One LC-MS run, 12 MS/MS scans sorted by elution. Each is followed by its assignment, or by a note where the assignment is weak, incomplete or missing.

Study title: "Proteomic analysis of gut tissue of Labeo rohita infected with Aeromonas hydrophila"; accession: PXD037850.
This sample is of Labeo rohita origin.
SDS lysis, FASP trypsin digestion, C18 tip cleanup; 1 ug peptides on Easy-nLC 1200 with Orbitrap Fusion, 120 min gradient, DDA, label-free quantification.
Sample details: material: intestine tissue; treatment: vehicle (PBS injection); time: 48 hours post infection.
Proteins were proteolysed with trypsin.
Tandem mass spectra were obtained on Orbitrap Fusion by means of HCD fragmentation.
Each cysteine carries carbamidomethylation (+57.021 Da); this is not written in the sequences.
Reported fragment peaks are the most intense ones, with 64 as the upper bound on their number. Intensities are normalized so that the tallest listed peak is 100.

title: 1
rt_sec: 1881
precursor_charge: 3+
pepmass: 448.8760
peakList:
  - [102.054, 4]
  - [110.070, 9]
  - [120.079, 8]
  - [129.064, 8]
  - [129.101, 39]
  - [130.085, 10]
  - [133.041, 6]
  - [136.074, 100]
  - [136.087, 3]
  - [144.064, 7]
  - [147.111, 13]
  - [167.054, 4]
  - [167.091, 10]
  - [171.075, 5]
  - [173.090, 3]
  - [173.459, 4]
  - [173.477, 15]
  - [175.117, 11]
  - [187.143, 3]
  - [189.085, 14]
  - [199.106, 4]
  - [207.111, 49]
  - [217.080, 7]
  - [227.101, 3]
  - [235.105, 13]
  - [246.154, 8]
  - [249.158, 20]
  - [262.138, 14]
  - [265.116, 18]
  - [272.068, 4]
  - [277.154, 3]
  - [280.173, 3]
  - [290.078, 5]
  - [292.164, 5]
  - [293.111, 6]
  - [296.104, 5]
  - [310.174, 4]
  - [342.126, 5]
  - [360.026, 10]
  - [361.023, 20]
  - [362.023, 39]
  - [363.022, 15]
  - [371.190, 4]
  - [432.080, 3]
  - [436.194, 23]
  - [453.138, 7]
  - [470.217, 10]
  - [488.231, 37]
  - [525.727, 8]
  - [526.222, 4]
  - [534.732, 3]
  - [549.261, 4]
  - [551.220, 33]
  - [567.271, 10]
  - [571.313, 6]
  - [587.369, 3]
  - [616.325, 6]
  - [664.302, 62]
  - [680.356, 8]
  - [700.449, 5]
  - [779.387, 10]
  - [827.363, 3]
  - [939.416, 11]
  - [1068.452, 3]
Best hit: LYECYKPEDK (confidence 99%)
Molecular formula: C60H89N13O20S
Calculated monoisotopic mass: 1343.6068 Da
Intensity explained: 39%
Fragment ions:
147.11	y(1)
262.14	y(2)
488.23	y(4)
616.33	y(5)
779.39	y(6)
939.42	y(7)
470.22	y(7)^2
1068.45	y(8)
534.73	y(8)^2
277.15	b(2)
129.10	y(1)-H2O
130.09	y(1)-NH3
525.73	y(8)-H2O^2
526.22	y(8)-NH3^2
249.16	a(2)
342.13	PED internal
453.14	YEC internal
102.05	immonium E
133.04	immonium C(cam)
136.07	immonium Y

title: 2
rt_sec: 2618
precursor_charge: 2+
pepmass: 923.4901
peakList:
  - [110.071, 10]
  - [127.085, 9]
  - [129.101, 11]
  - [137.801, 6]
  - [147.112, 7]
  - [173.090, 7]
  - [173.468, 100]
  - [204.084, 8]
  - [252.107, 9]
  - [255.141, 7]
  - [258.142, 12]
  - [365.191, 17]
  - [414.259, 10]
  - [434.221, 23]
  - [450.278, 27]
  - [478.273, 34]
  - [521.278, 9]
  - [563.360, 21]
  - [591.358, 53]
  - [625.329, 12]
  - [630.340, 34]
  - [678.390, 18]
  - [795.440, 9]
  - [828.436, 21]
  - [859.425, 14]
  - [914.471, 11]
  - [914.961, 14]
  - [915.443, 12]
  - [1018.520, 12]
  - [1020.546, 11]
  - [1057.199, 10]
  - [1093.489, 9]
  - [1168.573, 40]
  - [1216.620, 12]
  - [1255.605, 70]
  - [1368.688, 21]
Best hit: ILNHISPNEPTPVSAEK (confidence 90%)
Molecular formula: C81H132N22O27
Calculated monoisotopic mass: 1844.9632 Da
Intensity explained: 67%
Protein's organism: Labeo rohita
Fragment ions:
147.11	y(1)
434.22	y(4)
630.34	y(6)
828.44	y(8)
1168.57	y(11)
1255.61	y(12)
1368.69	y(13)
478.27	b(4)
591.36	b(5)
678.39	b(6)
1018.52	b(9)
1216.62	b(11)
129.10	y(1)-H2O
258.14	y(2)-H2O
450.28	a(4)
563.36	a(5)
914.47	precursor-H2O^2
914.96	precursor-NH3^2
252.11	NH internal
365.19	LNH internal
110.07	immonium H

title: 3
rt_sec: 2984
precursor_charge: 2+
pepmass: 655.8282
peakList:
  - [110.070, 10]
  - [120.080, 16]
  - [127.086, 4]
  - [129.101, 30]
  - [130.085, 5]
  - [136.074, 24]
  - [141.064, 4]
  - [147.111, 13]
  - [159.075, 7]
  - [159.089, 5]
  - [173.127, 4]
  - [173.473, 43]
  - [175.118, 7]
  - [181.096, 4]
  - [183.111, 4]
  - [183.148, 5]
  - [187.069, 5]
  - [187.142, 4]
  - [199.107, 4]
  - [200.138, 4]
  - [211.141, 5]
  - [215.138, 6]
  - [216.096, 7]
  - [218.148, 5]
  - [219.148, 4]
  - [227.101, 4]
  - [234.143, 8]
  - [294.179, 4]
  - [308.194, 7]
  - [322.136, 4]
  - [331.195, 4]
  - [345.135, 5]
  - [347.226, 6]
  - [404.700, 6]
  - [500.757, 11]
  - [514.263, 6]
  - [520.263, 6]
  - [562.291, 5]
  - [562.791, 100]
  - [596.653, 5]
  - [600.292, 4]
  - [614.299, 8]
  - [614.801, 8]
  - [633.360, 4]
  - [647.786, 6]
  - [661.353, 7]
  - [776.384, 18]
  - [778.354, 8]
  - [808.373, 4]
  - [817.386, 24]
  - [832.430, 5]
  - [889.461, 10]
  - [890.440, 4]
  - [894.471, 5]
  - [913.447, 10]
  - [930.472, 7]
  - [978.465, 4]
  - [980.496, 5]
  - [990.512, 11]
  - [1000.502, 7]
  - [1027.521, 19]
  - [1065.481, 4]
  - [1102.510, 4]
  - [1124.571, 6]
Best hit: GEPPLPEEDISK (confidence 99%)
Molecular formula: C57H91N13O22
Calculated monoisotopic mass: 1309.6402 Da
Intensity explained: 42%
Fragment ions:
147.11	y(1)
234.14	y(2)
347.23	y(3)
817.39	y(7)
930.47	y(8)
1027.52	y(9)
514.26	y(9)^2
1124.57	y(10)
562.79	y(10)^2
187.07	b(2)
129.10	y(1)-H2O
130.09	y(1)-NH3
913.45	y(8)-NH3
159.08	a(2)
308.19	PPL internal

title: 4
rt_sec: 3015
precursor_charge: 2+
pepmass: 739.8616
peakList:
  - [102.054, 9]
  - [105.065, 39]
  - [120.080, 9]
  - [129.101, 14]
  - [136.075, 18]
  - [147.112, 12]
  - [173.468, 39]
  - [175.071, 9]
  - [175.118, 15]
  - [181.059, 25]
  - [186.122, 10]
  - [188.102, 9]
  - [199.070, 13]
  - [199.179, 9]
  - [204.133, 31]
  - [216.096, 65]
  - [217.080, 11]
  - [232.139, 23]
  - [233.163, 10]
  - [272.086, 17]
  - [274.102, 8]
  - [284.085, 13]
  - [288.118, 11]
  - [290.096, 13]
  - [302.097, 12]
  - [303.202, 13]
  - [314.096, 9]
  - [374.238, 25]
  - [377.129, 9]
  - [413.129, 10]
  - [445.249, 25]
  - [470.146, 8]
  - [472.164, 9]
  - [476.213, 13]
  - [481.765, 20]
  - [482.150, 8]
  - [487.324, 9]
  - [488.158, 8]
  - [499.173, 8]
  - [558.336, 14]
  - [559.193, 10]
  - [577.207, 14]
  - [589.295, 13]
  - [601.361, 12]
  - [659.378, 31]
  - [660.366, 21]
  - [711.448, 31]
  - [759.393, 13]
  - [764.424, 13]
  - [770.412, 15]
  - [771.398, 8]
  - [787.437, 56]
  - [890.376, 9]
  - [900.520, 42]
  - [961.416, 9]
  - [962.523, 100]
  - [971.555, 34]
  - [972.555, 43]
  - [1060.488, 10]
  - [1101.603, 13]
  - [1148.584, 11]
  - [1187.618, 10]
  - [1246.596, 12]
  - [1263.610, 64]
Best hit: SQDGEPTYNIAVGK (confidence 99%)
Molecular formula: C63H99N17O24
Calculated monoisotopic mass: 1477.7049 Da
Intensity explained: 43%
Fragment ions:
147.11	y(1)
204.13	y(2)
303.20	y(3)
374.24	y(4)
487.32	y(5)
601.36	y(6)
764.42	y(7)
962.52	y(9)
481.77	y(9)^2
1148.58	y(11)
1263.61	y(12)
216.10	b(2)
129.10	y(1)-H2O
186.12	y(2)-H2O
1246.60	y(12)-NH3
199.07	b(2)-NH3
314.10	b(3)-NH3
499.17	b(5)-H2O
188.10	a(2)
284.09	DGE-H2O internal
302.10	DGE internal
476.21	PTYN internal
589.30	PTYNI internal
102.05	immonium E
136.08	immonium Y

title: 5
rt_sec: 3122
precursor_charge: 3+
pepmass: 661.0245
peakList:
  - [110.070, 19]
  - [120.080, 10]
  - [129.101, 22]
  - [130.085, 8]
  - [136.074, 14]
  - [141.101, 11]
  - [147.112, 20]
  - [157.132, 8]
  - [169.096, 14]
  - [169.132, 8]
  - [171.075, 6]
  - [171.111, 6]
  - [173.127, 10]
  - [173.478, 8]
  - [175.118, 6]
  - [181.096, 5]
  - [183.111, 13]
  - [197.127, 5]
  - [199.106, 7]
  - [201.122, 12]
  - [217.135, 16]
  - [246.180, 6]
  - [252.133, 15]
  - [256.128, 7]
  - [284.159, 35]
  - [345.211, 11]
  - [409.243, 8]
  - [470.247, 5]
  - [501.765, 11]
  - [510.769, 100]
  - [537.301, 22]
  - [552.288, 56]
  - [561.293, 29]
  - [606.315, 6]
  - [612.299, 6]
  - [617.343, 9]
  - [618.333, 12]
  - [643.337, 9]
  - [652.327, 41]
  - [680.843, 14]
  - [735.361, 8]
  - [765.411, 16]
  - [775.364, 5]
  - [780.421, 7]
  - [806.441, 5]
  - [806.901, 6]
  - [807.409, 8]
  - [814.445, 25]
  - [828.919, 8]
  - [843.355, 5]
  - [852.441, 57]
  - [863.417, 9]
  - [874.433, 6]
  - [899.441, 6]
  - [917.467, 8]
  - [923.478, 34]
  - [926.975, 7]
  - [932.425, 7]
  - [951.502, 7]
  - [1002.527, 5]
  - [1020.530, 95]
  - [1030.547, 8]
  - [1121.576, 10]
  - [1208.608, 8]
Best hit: KPVTFTNEIHPVCLPTK (confidence 99%)
Molecular formula: C90H145N23O25S
Calculated monoisotopic mass: 1980.0503 Da
Intensity explained: 16%
Protein's organism: Labeo rohita
Fragment ions:
147.11	y(1)
345.21	y(3)
814.45	y(7)
951.50	y(8)
828.92	y(14)^2
926.98	y(16)^2
917.47	b(8)
1030.55	b(9)
129.10	y(1)-H2O
130.09	y(1)-NH3
409.24	b(4)-NH3
110.07	immonium H
120.08	immonium F

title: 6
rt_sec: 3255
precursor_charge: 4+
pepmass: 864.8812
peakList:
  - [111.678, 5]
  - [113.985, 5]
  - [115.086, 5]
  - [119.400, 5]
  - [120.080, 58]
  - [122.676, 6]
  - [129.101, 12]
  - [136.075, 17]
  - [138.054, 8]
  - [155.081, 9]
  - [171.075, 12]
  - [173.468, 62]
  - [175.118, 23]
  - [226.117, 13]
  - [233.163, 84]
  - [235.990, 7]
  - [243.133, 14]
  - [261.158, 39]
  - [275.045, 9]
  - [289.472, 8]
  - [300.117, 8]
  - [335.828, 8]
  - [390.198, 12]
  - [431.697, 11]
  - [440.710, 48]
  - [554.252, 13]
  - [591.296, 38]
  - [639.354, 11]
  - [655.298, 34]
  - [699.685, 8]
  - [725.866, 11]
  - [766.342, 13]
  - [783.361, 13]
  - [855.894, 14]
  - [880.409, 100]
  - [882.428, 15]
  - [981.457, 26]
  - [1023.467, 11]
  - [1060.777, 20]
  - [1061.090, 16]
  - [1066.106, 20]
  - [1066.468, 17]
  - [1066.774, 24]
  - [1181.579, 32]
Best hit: FLEAYNDGKQNDESKFENCGETPQTYTDR (confidence 90%)
Molecular formula: C146H214N40O56S
Calculated monoisotopic mass: 3455.4848 Da
Intensity explained: 58%
Protein's organism: Labeo rohita
Fragment ions:
175.12	y(1)
554.25	y(4)
655.30	y(5)
783.36	y(6)
880.41	y(7)
440.71	y(7)^2
981.46	y(8)
1066.11	y(27)^3
261.16	b(2)
390.20	b(3)
766.34	y(6)-NH3
431.70	y(7)-H2O^2
233.16	a(2)
226.12	PQ internal
243.13	LE internal
120.08	immonium F
136.08	immonium Y

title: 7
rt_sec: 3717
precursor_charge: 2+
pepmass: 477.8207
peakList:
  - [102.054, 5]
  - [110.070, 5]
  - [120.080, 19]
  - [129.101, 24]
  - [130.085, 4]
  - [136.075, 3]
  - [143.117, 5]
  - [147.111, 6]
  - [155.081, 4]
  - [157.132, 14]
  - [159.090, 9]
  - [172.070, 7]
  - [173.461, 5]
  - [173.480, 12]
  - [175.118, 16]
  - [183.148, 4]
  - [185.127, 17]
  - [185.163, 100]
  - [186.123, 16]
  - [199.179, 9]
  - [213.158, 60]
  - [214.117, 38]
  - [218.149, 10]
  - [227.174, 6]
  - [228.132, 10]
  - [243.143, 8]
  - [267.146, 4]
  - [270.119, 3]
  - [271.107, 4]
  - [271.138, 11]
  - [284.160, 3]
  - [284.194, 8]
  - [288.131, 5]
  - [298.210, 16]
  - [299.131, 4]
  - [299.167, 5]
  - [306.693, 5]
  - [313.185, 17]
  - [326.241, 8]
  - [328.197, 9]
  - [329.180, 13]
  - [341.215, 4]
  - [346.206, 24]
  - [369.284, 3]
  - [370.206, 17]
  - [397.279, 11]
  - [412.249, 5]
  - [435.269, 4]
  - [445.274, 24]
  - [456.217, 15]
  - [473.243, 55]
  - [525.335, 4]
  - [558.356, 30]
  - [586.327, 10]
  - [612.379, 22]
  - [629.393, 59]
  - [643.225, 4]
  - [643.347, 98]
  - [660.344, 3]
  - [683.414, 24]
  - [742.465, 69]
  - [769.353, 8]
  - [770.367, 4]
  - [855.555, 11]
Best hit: VLLALVQAK (confidence 99%)
Molecular formula: C45H83N11O11
Calculated monoisotopic mass: 953.6274 Da
Intensity explained: 41%
Protein's organism: Labeo rohita
Fragment ions:
147.11	y(1)
218.15	y(2)
346.21	y(3)
445.27	y(4)
558.36	y(5)
629.39	y(6)
855.56	y(8)
213.16	b(2)
326.24	b(3)
397.28	b(4)
129.10	y(1)-H2O
130.09	y(1)-NH3
328.20	y(3)-H2O
329.18	y(3)-NH3
185.16	a(2)
369.28	a(4)
284.19	ALV internal
298.21	LLA internal
299.17	VQA internal
341.22	LVQ internal

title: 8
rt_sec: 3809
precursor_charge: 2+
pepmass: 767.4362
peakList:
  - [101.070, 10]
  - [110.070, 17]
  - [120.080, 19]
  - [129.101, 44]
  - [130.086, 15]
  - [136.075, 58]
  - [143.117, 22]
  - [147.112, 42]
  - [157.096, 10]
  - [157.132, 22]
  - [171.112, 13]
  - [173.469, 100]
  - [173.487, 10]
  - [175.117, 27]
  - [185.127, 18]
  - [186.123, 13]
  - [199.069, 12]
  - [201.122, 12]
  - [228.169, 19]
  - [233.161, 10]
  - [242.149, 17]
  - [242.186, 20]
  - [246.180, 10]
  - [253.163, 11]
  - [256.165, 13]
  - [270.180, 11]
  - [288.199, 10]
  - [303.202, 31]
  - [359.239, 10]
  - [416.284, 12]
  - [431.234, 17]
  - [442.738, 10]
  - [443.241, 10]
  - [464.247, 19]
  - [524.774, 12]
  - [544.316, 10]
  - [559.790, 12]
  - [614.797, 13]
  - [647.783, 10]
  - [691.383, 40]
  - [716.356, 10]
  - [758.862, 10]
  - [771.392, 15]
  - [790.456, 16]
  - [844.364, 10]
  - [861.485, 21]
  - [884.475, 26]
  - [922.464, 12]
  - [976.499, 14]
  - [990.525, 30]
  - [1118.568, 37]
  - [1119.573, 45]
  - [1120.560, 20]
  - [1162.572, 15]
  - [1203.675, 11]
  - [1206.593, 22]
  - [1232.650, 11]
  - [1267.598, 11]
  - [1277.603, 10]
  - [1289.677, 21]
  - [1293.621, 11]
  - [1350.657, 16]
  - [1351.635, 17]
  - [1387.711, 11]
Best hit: LRDSGIELYAIGVK (confidence 90%)
Molecular formula: C69H116N18O21
Calculated monoisotopic mass: 1532.8562 Da
Intensity explained: 35%
Fragment ions:
147.11	y(1)
246.18	y(2)
303.20	y(3)
416.28	y(4)
771.39	b(7)
884.48	b(8)
442.74	b(8)^2
1118.57	b(10)
559.79	b(10)^2
129.10	y(1)-H2O
130.09	y(1)-NH3
228.17	y(2)-H2O
253.16	b(2)-NH3
242.15	AIG internal
270.18	IGV internal
136.08	immonium Y
443.24	b(8)^2 13C
1119.57	b(10) 13C

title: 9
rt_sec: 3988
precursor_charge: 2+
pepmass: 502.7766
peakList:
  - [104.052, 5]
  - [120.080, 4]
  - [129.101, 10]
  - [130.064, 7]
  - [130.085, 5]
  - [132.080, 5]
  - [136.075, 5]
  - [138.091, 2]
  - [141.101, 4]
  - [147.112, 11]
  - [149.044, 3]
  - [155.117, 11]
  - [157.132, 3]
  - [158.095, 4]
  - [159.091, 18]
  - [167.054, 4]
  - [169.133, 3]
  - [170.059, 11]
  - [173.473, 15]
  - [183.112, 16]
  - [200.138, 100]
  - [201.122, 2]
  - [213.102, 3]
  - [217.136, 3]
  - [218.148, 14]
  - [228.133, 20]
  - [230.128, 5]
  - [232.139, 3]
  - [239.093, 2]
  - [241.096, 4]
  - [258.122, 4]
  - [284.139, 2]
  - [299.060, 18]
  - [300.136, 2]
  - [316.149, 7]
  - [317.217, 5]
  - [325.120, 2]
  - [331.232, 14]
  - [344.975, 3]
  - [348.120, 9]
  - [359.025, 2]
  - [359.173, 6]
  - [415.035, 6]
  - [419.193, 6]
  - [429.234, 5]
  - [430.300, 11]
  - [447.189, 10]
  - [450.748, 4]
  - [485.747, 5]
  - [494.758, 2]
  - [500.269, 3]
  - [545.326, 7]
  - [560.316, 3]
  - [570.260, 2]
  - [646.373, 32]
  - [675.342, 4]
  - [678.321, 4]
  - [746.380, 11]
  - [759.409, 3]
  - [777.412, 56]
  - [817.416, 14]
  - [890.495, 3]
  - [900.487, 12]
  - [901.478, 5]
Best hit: NLMTDVLAK (confidence 99%)
Molecular formula: C43H77N11O14S
Calculated monoisotopic mass: 1003.5372 Da
Intensity explained: 56%
Protein's organism: Labeo rohita
Fragment ions:
147.11	y(1)
218.15	y(2)
331.23	y(3)
430.30	y(4)
545.33	y(5)
646.37	y(6)
777.41	y(7)
890.50	y(8)
228.13	b(2)
359.17	b(3)
129.10	y(1)-H2O
130.09	y(1)-NH3
201.12	y(2)-NH3
759.41	y(7)-H2O
200.14	a(2)
316.15	TDV internal
348.12	MTD internal
429.23	TDVL internal
447.19	MTDV internal
104.05	immonium M
Probable co-eluting peptide: WAADGWGLK/2 at m/z 502.25, with b(2) 258.12, y(3) 317.22, y(5) 560.32, y(6) 675.34, y(7) 746.38, y(8) 817.42

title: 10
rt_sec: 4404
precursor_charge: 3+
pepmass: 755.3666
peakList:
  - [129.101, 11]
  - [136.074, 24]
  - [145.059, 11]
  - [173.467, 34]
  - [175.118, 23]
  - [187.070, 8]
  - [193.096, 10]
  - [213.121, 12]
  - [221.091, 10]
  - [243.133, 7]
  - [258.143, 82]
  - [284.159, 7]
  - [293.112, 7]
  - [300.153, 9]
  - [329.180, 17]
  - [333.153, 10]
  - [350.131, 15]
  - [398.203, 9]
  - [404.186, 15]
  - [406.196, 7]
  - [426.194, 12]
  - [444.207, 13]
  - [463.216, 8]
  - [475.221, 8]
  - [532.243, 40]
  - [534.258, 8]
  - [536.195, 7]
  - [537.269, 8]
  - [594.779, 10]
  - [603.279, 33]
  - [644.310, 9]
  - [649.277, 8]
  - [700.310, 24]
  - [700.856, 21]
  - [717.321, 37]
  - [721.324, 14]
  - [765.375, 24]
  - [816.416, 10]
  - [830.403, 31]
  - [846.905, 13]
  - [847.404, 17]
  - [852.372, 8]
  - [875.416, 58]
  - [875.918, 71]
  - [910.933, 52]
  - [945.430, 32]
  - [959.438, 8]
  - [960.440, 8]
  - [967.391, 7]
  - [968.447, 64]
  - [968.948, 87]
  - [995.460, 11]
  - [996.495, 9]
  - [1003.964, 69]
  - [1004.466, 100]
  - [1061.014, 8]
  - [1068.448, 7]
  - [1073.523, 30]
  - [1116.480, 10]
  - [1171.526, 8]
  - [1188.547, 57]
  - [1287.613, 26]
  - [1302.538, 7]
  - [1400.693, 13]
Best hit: SGLADAGYELVDKDLNAGAGGDR (confidence 99%)
Molecular formula: C94H150N28O37
Calculated monoisotopic mass: 2263.0717 Da
Intensity explained: 85%
Protein's organism: Labeo rohita
Fragment ions:
175.12	y(1)
404.19	y(4)
475.22	y(5)
532.24	y(6)
603.28	y(7)
717.32	y(8)
830.40	y(9)
945.43	y(10)
1073.52	y(11)
537.27	y(11)^2
1188.55	y(12)
594.78	y(12)^2
1287.61	y(13)
644.31	y(13)^2
1400.69	y(14)
700.86	y(14)^2
765.38	y(15)^2
846.91	y(16)^2
875.42	y(17)^2
910.93	y(18)^2
968.45	y(19)^2
1003.96	y(20)^2
145.06	b(2)
258.14	b(3)
329.18	b(4)
444.21	b(5)
1171.53	y(12)-NH3
995.46	y(20)-NH3^2
426.19	b(5)-H2O
959.44	b(10)-H2O
187.07	AD internal
193.10	GY-CO internal
221.09	GY internal
243.13	EL internal
293.11	YE internal
300.15	LAD internal
350.13	GYE internal
406.20	YEL internal
463.22	GYEL internal
136.07	immonium Y
847.40	y(16)^2 13C
875.92	y(17)^2 13C
960.44	b(10)-H2O 13C
968.95	y(19)^2 13C
1004.47	y(20)^2 13C

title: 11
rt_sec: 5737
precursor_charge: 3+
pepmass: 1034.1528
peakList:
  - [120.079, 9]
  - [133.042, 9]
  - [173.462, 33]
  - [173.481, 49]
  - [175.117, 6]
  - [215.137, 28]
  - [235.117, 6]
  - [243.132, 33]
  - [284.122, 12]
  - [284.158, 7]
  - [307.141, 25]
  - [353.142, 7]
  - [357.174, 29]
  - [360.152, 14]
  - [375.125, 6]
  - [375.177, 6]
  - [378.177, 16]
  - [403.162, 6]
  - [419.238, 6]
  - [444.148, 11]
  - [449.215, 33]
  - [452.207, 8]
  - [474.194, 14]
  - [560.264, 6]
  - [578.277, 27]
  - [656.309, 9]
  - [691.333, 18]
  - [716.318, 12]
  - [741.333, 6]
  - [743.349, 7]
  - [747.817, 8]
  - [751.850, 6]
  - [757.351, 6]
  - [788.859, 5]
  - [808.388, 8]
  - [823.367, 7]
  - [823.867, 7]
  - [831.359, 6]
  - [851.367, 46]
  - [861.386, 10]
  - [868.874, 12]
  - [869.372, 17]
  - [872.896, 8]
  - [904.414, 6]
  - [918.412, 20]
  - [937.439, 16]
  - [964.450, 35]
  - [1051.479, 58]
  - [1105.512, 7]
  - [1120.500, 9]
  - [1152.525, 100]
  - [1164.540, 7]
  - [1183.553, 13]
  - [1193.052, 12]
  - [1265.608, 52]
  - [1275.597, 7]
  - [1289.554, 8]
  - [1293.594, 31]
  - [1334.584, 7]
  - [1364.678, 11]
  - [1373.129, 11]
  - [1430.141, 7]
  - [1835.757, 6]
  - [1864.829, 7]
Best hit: LENPFDPHTLEPADCVITSLCLEAACK (confidence 99%)
Molecular formula: C133H210N34O45S3
Calculated monoisotopic mass: 3099.4351 Da
Intensity explained: 67%
Fragment ions:
307.14	y(2)
378.18	y(3)
449.22	y(4)
691.33	y(6)
851.37	y(7)
964.45	y(8)
1152.53	y(10)
1265.61	y(11)
1364.68	y(12)
904.41	y(16)^2
1193.05	y(21)^2
243.13	b(2)
357.17	b(3)
716.32	b(6)
1051.48	b(9)
1293.59	b(11)
788.86	b(14)^2
868.87	b(15)^2
918.41	b(16)^2
1275.60	b(11)-H2O
215.14	a(2)
235.12	PH internal
284.12	PAD internal
360.15	PFD internal
403.16	CLE internal
444.15	PADC internal
474.19	NPFD internal
120.08	immonium F
133.04	immonium C(cam)
869.37	b(15)^2 13C

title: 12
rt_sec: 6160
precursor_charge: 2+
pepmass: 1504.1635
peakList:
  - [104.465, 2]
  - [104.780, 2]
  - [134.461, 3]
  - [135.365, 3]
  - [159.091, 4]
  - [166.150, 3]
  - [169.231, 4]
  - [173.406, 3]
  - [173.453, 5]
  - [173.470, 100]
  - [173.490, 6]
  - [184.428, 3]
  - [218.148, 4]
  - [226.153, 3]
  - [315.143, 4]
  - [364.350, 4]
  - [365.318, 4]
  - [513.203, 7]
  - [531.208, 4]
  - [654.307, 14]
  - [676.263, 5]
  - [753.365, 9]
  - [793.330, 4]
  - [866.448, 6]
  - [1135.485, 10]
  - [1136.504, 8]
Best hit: [+42.0106]-SWQSYVDNLMADGSCQDAAIVGYTDAK (confidence 60%); alternatively other (confidence 40%)
Fragment ions:
218.15	y(2)
654.31	y(6)
753.37	y(7)
866.45	y(8)
531.21	b(4)
793.33	b(6)
1135.49	b(9)
513.20	b(4)-H2O
676.26	b(5)-H2O
159.09	immonium W